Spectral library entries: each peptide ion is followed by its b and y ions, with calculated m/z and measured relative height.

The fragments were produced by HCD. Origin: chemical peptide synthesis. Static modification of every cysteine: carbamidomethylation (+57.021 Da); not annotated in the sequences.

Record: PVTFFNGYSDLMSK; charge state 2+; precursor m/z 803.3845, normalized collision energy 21
147.113 | 122 y1; 197.128 | 705 b2; 234.145 | 213 y2;
298.176 | 615 b3; 365.185 | 156 y3; 445.245 | 146 b4;
478.269 | 235 y4; 592.313 | 239 b5; 705.324 | 691 y12++;
706.356 | 129 b6; 900.413 | 402 y8; 1014.456 | 731 y9;
1161.525 | 731 y10; 1308.593 | 450 y11; 1409.641 | 999 y12

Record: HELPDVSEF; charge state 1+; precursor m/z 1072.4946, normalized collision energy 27
267.109 | 333 b2; 380.193 | 554 b3; 481.229 | 26 y4;
592.273 | 266 b5; 691.341 | 485 b6; 693.309 | 999 y6;
778.373 | 161 b7; 806.393 | 514 y7; 907.416 | 275 b8;
935.436 | 31 y8

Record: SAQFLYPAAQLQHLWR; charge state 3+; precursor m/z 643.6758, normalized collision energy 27
159.076 | 104 b2; 175.119 | 32 y1; 287.135 | 160 b3;
306.174 | 4 y4++; 361.198 | 40 y2; 426.746 | 4 y6++;
434.203 | 84 b4; 474.282 | 25 y3; 490.775 | 4 y7++;
526.293 | 47 y8++; 547.287 | 48 b5; 561.812 | 33 y9++;
610.338 | 999 y10++; 611.341 | 295 y4; 691.870 | 546 y11++;
739.400 | 54 y5; 748.412 | 204 y12++; 821.946 | 214 y13++;
852.484 | 42 y6; 877.954 | 38 b15++; 885.976 | 22 y14++;
980.542 | 37 y7; 1051.580 | 34 y8; 1122.617 | 21 y9;
1219.669 | 103 y10; 1382.733 | 9 y11

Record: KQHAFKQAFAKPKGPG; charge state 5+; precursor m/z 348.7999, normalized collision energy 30
173.092 | 346 y2; 197.614 | 59 b3++; 228.134 | 346 y5++;
230.114 | 320 y3; 247.478 | 38 b6+++; 257.161 | 84 b2;
292.182 | 39 y6++; 306.666 | 58 b5++; 313.843 | 21 b8+++;
327.700 | 48 y7++; 358.208 | 346 y4; 370.714 | 104 b6++;
394.220 | 114 b3; 401.235 | 190 y8++; 425.912 | 42 y12+++;
436.753 | 75 y9++; 455.261 | 999 y5; 465.257 | 65 b4;
470.262 | 44 b8++; 543.796 | 23 b9++; 564.830 | 43 y11++;
583.356 | 157 y6; 612.325 | 108 b5; 654.393 | 136 y7;
801.462 | 30 y8; 872.499 | 19 y9

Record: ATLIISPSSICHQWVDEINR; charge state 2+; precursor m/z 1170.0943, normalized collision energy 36
173.092 | 228 b2; 175.119 | 419 y1; 286.176 | 999 b3;
289.162 | 122 y2; 399.260 | 579 b4; 402.246 | 132 y3;
512.344 | 116 b5; 531.289 | 904 y4; 646.315 | 248 y5;
745.384 | 221 y6; 822.383 | 97 y13++; 870.910 | 157 y14++;
914.426 | 154 y15++; 931.463 | 319 y7; 1059.522 | 241 y8;
1196.581 | 318 y9; 1356.611 | 267 y10; 1740.812 | 395 y14;
1827.844 | 220 y15; 1940.928 | 151 y16

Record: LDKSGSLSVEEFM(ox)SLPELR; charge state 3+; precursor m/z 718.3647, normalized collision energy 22
175.119 | 71 y1; 229.118 | 37 b2; 257.653 | 97 y4++;
288.203 | 78 y2; 314.195 | 11 y5++; 357.213 | 22 b3;
394.711 | 14 b8++; 417.246 | 28 y3; 431.229 | 93 y7++;
444.245 | 20 b4; 501.267 | 15 b5; 504.763 | 194 y8++;
508.767 | 55 b10++; 514.298 | 999 y4; 569.284 | 33 y9++;
573.288 | 116 b11++; 588.299 | 26 b6; 627.382 | 128 y5;
633.805 | 68 y10++; 646.822 | 85 b12++; 683.340 | 48 y11++;
701.383 | 117 b7; 714.414 | 412 y6; 720.340 | 111 b13++;
726.856 | 27 y12++; 763.856 | 65 b14++; 788.415 | 93 b8;
820.398 | 92 b15++; 861.450 | 201 y7; 887.483 | 72 b9;
933.445 | 16 b17++; 962.988 | 20 y17++; 1008.518 | 105 y8;
1016.526 | 79 b10; 1020.501 | 27 y18++; 1137.561 | 43 y9;
1145.568 | 90 b11; 1266.604 | 25 y10; 1292.637 | 29 b12;
1639.788 | 16 b15

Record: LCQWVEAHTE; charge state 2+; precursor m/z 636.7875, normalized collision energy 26
148.060 | 17 y1; 249.108 | 86 y2; 274.122 | 999 b2;
343.161 | 20 y6++; 386.167 | 219 y3; 402.181 | 396 b3;
436.201 | 8 y7++; 457.204 | 232 y4; 500.230 | 113 y8++;
512.737 | 28 b8++; 563.261 | 50 b9++; 580.245 | 521 y9++;
586.247 | 605 y5; 588.260 | 211 b4; 685.315 | 580 y6;
687.328 | 113 b5; 816.371 | 43 b6; 871.394 | 799 y7;
887.408 | 29 b7; 999.453 | 886 y8; 1024.467 | 40 b8;
1125.515 | 6 b9; 1159.484 | 93 y9

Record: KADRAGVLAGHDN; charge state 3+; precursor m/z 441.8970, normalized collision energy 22
133.061 | 90 y1; 200.139 | 14 b2; 236.137 | 7 b4++;
248.088 | 201 y2; 257.106 | 16 y5++; 271.656 | 10 b5++;
300.167 | 13 b6++; 313.648 | 106 y6++; 315.166 | 7 b3;
349.701 | 98 b7++; 385.147 | 36 y3; 406.243 | 157 b8++;
470.272 | 52 b10++; 505.262 | 46 y10++; 513.205 | 215 y5;
538.802 | 274 b11++; 562.776 | 176 y11++; 596.315 | 145 b12++;
598.294 | 999 y12++; 626.289 | 101 y6; 698.394 | 50 b7;
853.416 | 12 y9; 882.516 | 7 b9; 939.537 | 29 b10

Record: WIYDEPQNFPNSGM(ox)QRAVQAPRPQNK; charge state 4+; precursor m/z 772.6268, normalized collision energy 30
147.113 | 12 y1; 300.171 | 304 b2; 463.234 | 46 b3;
486.267 | 10 y4; 578.261 | 61 b4; 632.327 | 276 y17+++;
681.350 | 82 y18+++; 696.895 | 12 y12++; 707.304 | 117 b5;
719.364 | 9 y19+++; 739.421 | 31 y6; 762.050 | 31 y20+++;
794.401 | 731 y21+++; 798.923 | 54 y14++; 837.415 | 23 y22+++;
842.439 | 70 y15++; 875.758 | 10 y23+++; 899.460 | 109 y16++;
930.112 | 103 y24+++; 932.415 | 43 b7; 938.517 | 33 y8;
947.987 | 999 y17++; 1021.521 | 200 y18++; 1078.542 | 197 y19++;
1142.572 | 34 y20++; 1191.098 | 57 y21++; 1193.526 | 11 b9

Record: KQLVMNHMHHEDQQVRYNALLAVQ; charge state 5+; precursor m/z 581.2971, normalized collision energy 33
147.076 | 999 y1; 246.145 | 123 y2; 257.161 | 25 b2;
317.182 | 6 y3; 370.245 | 28 b3; 426.231 | 5 b7++;
469.313 | 19 b4; 491.752 | 3 b8++; 500.899 | 5 b12+++;
543.586 | 4 b13+++; 560.281 | 15 b9++; 586.272 | 6 b14+++;
595.308 | 4 y15+++; 600.354 | 6 b5; 628.811 | 20 b10++;
671.328 | 5 b16+++; 693.332 | 19 b11++; 714.397 | 8 b6;
725.683 | 5 b17+++; 730.360 | 5 y18+++; 750.845 | 23 b12++;
763.697 | 139 b18+++; 787.376 | 457 b19+++; 814.875 | 4 b13++;
825.071 | 252 b20+++; 851.456 | 8 b7; 862.765 | 56 b21+++;
886.444 | 17 b22+++; 928.438 | 4 b15++; 982.496 | 9 b8;
1095.037 | 9 y18++; 1119.555 | 9 b9; 1145.042 | 8 b18++;
1180.560 | 34 b19++; 1237.102 | 36 b20++